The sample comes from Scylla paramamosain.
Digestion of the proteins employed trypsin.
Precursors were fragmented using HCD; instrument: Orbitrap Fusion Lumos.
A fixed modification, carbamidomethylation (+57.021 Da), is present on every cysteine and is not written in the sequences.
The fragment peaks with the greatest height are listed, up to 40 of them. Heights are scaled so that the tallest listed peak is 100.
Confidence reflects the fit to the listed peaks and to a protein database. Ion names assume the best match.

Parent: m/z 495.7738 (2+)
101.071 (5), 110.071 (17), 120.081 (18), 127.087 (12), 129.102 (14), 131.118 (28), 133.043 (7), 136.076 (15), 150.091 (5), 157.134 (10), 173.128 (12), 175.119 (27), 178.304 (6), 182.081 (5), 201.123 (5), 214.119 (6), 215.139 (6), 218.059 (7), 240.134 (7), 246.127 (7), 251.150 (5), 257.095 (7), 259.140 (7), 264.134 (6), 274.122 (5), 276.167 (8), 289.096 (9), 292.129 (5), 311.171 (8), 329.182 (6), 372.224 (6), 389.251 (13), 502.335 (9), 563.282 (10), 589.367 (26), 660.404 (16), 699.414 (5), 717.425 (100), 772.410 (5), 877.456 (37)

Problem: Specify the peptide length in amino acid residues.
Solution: The peptide has 9 residues.

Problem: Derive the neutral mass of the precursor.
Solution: 989.533 Da; that is (m/z − 1.00728) times 2.

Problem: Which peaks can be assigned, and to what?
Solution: 717.425 y7, 877.456 y8, 175.119 y1, 589.367 y5, 660.404 y6, 389.251 y3, 173.128 int SI-CO, 289.096 int CGA, 502.335 y4, 276.167 y2, 133.043 Imm-C(cam), 218.059 int CG, 246.127 a2, 259.140 y2-NH3, 329.182 int GASI, 372.224 y3-NH3, 215.139 int IT, 274.122 b2, 201.123 int SI, 699.414 y7-H2O

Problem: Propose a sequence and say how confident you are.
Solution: LCGASIITR (confidence 0.99)